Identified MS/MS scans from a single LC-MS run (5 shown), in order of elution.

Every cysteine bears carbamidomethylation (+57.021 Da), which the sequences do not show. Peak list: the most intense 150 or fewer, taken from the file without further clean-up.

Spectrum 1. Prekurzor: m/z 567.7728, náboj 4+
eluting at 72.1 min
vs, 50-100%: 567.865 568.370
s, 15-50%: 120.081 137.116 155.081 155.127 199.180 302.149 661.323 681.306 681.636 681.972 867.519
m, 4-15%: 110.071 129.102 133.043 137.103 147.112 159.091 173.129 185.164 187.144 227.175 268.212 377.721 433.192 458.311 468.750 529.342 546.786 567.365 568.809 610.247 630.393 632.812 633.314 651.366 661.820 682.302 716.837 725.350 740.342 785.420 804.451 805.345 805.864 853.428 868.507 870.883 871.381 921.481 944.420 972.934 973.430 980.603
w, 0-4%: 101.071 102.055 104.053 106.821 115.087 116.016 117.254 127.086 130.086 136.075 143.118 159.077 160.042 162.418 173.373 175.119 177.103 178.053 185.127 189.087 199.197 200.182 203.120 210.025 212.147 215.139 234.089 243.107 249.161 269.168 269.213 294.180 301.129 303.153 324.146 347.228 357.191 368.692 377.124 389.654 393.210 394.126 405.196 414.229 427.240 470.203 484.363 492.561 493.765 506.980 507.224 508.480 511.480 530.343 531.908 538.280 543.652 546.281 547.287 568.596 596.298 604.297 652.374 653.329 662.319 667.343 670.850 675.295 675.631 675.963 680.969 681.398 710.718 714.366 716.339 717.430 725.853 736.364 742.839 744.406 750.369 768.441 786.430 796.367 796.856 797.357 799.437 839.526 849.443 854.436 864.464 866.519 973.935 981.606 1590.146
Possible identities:
#1 IIPGFMCQGGDFTRPNGTGDK (0.90)
Explained intensity: 34%
Matched peaks: 199.180 (a2), 681.636 (y19(3+) isotope), 681.306 (y19(3+)), 661.323 (y13(2+)), 681.972 (y19(3+) 2nd isotope), 120.081 (F immonium), 661.820 (y13(2+) isotope), 129.102 (y1-18), 632.812 (y12(2+)), 682.302 (y19(3+) 3rd isotope), 227.175 (b2), 716.837 (y14-17(2+)), 973.430 (y18(2+) isotope), 633.314 (y12(2+) isotope), 870.883 (y16(2+)), 546.786 (y10(2+)), 871.381 (y16(2+) isotope), 944.420 (y17(2+)), 972.934 (y18(2+)), 433.192 (int. PGFM), 147.112 (y1), 725.350 (y14(2+)), 547.287 (y10(2+) isotope), 101.071 (Q immonium), 662.319 (y13(2+) 2nd isotope), 104.053 (M immonium), 200.182 (a2 isotope), 973.935 (y18(2+) 2nd isotope), 797.357 (y15-17(2+) isotope), 725.853 (y14(2+) isotope), 796.856 (y15-17(2+)), 130.086 (y1-17), 604.297 (y11(2+)), 716.339 (y14-18(2+)), 796.367 (y15-18(2+))

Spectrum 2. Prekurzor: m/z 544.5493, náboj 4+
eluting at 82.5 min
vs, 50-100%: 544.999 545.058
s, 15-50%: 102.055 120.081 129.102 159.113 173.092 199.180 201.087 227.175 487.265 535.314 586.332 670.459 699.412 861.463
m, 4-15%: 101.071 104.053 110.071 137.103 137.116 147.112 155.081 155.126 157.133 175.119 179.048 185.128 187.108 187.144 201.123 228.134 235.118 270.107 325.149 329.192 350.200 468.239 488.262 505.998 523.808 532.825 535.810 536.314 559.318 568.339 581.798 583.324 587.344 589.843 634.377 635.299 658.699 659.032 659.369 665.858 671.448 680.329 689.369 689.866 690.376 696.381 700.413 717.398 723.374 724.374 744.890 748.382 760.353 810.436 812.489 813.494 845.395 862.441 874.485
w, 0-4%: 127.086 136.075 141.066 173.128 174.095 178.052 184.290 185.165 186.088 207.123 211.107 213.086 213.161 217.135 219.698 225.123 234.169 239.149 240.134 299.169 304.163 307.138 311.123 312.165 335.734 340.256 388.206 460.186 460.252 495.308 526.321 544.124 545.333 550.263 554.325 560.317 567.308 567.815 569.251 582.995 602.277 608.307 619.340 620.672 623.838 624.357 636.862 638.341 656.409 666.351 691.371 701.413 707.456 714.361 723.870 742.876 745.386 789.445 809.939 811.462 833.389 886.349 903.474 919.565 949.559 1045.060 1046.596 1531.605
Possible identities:
#1 AEVQKLQMEAPHIIVGTPGR with an M+1 precursor (0.90)
Explained intensity: 31%
Source protein: Eukaryotic initiation factor 4A-I (EIF4A1, P60842)
Taxon: Homo sapiens
Matched peaks: 173.092 (a2), 201.087 (b2), 699.412 (y7), 586.332 (y6), 102.055 (E immonium), 487.265 (y5), 700.413 (y7 isotope), 110.071 (H immonium), 559.318 (y11(2+)), 329.192 (y3), 812.489 (y8), 658.699 (y18(3+)), 175.119 (y1), 744.890 (y14-17(2+)), 810.436 (y15(2+) isotope), 101.071 (Q immonium), 659.369 (y18(3+) 2nd isotope), 689.866 (y13(2+) isotope), 659.032 (y18(3+) isotope), 104.053 (M immonium), 689.369 (y13(2+)), 813.494 (y8 isotope), 583.324 (y16(3+) isotope), 523.808 (y10(2+)), 1046.596 (y10), 809.939 (y15(2+)), 745.386 (y14-17(2+) isotope), 312.165 (y3-17), 701.413 (y7 2nd isotope), 582.995 (y16(3+)), 949.559 (y9), 623.838 (y12(2+)), 174.095 (a2 isotope), 460.186 (int. QMEA)

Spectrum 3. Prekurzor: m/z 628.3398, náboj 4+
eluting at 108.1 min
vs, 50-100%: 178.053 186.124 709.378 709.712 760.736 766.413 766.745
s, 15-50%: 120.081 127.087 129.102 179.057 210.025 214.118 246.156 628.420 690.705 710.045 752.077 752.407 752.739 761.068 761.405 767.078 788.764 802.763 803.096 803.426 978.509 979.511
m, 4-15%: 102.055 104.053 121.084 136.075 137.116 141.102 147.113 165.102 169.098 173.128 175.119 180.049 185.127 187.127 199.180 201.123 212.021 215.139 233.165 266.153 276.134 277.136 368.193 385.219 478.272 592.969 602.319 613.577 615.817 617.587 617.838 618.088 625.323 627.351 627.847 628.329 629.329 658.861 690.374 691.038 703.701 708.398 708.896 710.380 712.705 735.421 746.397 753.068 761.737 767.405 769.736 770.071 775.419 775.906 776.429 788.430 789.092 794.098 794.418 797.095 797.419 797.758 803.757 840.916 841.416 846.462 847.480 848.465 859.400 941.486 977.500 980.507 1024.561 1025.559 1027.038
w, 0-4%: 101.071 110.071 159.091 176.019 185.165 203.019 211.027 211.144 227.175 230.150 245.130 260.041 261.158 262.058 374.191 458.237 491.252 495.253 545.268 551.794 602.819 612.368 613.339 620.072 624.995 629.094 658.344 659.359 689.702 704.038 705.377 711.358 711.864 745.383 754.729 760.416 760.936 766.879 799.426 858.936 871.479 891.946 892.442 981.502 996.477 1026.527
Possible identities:
#1 (carb)-NVKGPVREGDVLTLLESEREAR (0.90)
#2 NVK(carb)GPVREGDVLTLLESEREAR (0.10)
Positional isomers that this scan does not fully resolve.
Explained intensity: 30%
Source protein: Small ribosomal subunit protein eS28 (RPS28, P62857)
Taxon: Homo sapiens
Matched peaks for the leading candidate: 709.712 (y19(3+) isotope), 709.378 (y19(3+)), 710.045 (y19(3+) 2nd isotope), 752.407 (y20(3+) isotope), 752.077 (y20(3+)), 246.156 (y2), 752.739 (y20(3+) 2nd isotope), 690.705 (y18(3+) isotope), 690.374 (y18(3+)), 710.380 (y19(3+) 3rd isotope), 602.319 (y10(2+)), 753.068 (y20(3+) 3rd isotope), 175.119 (y1), 708.398 (y12(2+)), 658.861 (y11(2+)), 102.055 (E immonium), 266.153 (y4(2+)), 385.219 (b3), 691.038 (y18(3+) 2nd isotope), 368.193 (y9(3+)), 859.400 (y7-17), 1027.038 (y18-17(2+) isotope), 794.418 (y14(2+)), 708.896 (y12(2+) isotope), 712.705 (b19(3+)), 625.323 (y16(3+) isotope), 374.191 (y6(2+)), 1026.527 (y18-17(2+)), 602.819 (y10(2+) isotope), 659.359 (y11(2+) isotope), 551.794 (y9(2+)), 624.995 (y16(3+)), 858.936 (y15(2+)), 495.253 (y8(2+))

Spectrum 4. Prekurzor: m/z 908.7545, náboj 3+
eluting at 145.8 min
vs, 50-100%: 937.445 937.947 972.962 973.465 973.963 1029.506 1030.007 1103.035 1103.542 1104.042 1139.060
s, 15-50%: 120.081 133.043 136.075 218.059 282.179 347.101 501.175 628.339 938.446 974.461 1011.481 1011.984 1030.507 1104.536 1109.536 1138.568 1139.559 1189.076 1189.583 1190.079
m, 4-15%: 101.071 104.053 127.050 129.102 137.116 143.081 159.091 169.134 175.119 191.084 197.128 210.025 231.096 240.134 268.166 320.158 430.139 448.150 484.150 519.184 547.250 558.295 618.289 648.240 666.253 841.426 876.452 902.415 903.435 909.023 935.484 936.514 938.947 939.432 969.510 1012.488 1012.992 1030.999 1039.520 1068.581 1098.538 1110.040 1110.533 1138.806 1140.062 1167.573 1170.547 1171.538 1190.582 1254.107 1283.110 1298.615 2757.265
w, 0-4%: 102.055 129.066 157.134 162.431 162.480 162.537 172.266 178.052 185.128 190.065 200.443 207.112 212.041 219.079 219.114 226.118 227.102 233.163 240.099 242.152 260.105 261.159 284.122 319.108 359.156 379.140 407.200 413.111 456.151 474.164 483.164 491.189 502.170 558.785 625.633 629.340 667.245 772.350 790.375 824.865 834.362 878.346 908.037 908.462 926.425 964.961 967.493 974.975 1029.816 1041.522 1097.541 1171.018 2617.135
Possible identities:
#1 CGETAFIAPQCEMIPIEWVCRR with an M+1 precursor (0.90)
Explained intensity: 75%
Source protein: Bifunctional phosphoribosylaminoimidazole carboxylase/phosphoribosylaminoimidazole succinocarboxamide synthetase (PAICS, P22234)
Taxon: Homo sapiens
Matched peaks: 937.947 (y14(2+) isotope), 937.445 (y14(2+)), 973.465 (y15(2+) isotope), 1103.542 (y17(2+) isotope), 972.962 (y15(2+)), 1103.035 (y17(2+)), 1030.007 (y16(2+) isotope), 973.963 (y15(2+) 2nd isotope), 1139.060 (y18(2+) isotope), 1029.506 (y16(2+)), 1104.042 (y17(2+) 2nd isotope), 938.446 (y14(2+) 2nd isotope), 1030.507 (y16(2+) 2nd isotope), 1189.583 (y19(2+) isotope), 347.101 (b3), 1138.568 (y18(2+)), 1139.559 (y18(2+) 2nd isotope), 1190.079 (y19(2+) 2nd isotope), 218.059 (b2), 1189.076 (y19(2+)), 120.081 (F immonium), 974.461 (y15(2+) 3rd isotope), 501.175 (b5-18), 1104.536 (y17(2+) 3rd isotope), 282.179 (int. IAP), 133.043 (a1), 1190.582 (y19(2+) 3rd isotope), 938.947 (y14(2+) 3rd isotope), 448.150 (b4), 519.184 (b5), 1140.062 (y18(2+) 3rd isotope), 231.096 (int. ET), 430.139 (b4-18), 666.253 (b6), 1098.538 (y8-17), 104.053 (M immonium), 558.295 (y8(2+)), 648.240 (b6-18), 902.415 (prec-18(3+)), 159.091 (W immonium), 175.119 (y1), 320.158 (int. TAF), 101.071 (Q immonium), 185.128 (int. IA), 157.134 (int. IA-28), 359.156 (int. GETA), 190.065 (a2), 261.159 (int. FI), 233.163 (int. FI-28), 491.189 (a5), 102.055 (E immonium), 260.105 (int. VC), 319.108 (a3), 219.114 (int. AF), 226.118 (int. PQ)

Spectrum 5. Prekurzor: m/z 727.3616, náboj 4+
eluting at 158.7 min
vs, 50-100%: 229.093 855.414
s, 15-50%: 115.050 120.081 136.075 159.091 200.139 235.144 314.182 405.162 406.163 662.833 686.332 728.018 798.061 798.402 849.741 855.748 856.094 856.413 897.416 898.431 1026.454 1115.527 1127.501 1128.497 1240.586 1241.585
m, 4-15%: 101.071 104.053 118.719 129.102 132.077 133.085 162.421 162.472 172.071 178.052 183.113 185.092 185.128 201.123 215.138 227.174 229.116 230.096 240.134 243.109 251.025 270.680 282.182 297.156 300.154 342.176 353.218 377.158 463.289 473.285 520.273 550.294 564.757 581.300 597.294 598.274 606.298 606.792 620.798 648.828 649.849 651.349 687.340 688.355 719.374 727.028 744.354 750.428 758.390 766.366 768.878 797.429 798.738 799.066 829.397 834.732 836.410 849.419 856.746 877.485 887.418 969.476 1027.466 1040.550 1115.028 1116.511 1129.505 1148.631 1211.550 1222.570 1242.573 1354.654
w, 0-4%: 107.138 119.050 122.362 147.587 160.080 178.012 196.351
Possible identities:
#1 GGNIGDGGGAADRVINQILTEMDGMSTKK with an M+1 precursor (0.90)
Explained intensity: 48%
Source protein: Transitional endoplasmic reticulum ATPase (VCP, P55072)
Taxon: Homo sapiens
Matched peaks: 229.093 (b3), 855.414 (y25(3+)), 1127.501 (y10), 855.748 (y25(3+) isotope), 314.182 (a4), 1240.586 (y11), 897.416 (y8), 798.061 (y23(3+)), 1128.497 (y10 isotope), 1241.585 (y11 isotope), 115.050 (b2), 1026.454 (y9), 798.402 (y23(3+) isotope), 129.102 (y1-18), 651.349 (y6), 230.096 (b3 isotope), 620.798 (y11(2+)), 172.071 (int. GGG), 836.410 (y24(3+)), 243.109 (int. GGGA), 1129.505 (y10 2nd isotope), 1027.466 (y9 isotope), 342.176 (b4), 798.738 (y23(3+) 2nd isotope), 101.071 (Q immonium), 766.366 (y7), 104.053 (M immonium), 799.066 (y23(3+) 3rd isotope), 1222.570 (y11-18), 463.289 (y4)

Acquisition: Source organism: Homo sapiens. Proteins were proteolysed with trypsin. Fragmentation by HCD.